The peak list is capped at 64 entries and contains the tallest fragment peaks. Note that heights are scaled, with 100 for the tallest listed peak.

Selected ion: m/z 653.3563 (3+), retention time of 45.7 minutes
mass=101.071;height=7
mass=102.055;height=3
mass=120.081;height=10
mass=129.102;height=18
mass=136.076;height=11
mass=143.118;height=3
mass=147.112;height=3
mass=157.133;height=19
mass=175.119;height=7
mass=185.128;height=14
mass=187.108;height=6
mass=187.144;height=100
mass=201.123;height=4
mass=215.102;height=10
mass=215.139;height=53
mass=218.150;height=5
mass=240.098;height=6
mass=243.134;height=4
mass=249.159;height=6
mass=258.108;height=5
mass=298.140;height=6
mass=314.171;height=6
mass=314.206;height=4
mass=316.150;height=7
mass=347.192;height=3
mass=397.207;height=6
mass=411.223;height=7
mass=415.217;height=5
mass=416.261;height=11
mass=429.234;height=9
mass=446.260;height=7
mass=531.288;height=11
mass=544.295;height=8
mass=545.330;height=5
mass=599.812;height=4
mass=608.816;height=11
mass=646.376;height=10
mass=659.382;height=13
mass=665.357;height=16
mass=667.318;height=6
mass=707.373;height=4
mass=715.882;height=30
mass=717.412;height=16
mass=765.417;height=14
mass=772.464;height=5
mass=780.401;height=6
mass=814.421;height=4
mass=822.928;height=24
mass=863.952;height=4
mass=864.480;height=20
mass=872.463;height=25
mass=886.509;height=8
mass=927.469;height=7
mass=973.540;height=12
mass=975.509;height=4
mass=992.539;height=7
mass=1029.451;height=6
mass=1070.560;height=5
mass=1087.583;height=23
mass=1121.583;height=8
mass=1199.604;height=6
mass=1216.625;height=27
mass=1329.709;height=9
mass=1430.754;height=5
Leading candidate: TLVDVTLENSNIKDQIR (confident, 99%)
PTMs: none | Elemental formula: C83H144N24O30 | Precursor error: -0.5 ppm | Explained intensity: 71% | Taxon: Homo sapiens | Precursor neutral mass: 1957.047 Da | Order not fixed by the main ion series: T1-L2, Q15-I16
Fragment ions:
175.119: y1+
416.261: y3+
531.288: y4+
659.382: y5+
772.464: y6+
886.509: y7+
973.540: y8+
1087.583: y9+
544.295: y9++
1216.625: y10+
608.816: y10++
1329.709: y11+
665.357: y11++
1430.754: y12+
715.882: y12++
765.417: y13++
822.928: y14++
872.463: y15++
215.139: b2+
314.206: b3+
429.234: b4+
1070.560: y9-NH3+
1199.604: y10-NH3+
599.812: y10-H2O++
707.373: y12-NH3++
814.421: y14-NH3++
863.952: y15-NH3++
411.223: b4-H2O+
187.144: a2+
187.108: int VD-CO
201.123: int VT
215.102: int VD
243.134: int LE
298.140: int DVT-H2O
314.171: int VDV
316.150: int DVT
415.217: int VDVT
101.071: imm Q
102.055: imm E

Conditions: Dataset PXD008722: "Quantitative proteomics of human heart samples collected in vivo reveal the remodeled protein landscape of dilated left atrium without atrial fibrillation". In terms of species, the sample is from Homo sapiens. Recorded for this sample: material: right atrium biopsy; clinical group: mitral valve regurgitation; fraction: 3. The peptides come from proteins digested with trypsin. Which instrument and fragmentation? Q Exactive and HCD.